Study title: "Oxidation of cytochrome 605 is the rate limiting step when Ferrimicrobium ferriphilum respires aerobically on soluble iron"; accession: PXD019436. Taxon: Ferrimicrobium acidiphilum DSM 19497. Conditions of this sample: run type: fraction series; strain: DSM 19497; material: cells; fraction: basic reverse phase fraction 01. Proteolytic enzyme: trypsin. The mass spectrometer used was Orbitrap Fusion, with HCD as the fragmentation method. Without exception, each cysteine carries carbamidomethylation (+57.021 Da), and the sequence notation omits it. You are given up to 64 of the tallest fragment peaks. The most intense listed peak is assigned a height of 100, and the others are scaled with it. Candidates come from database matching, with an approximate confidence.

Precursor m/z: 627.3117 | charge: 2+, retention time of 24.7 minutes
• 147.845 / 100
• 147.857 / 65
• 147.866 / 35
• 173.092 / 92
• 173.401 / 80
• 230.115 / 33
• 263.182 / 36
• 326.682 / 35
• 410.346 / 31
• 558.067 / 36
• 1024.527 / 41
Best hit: VKGGTAYFAEGPG
Posterior probability: 60%
Measured neutral mass: 1252.609 Da
Fragment assignments:
y2: 173.092
y3: 230.115
b10: 1024.527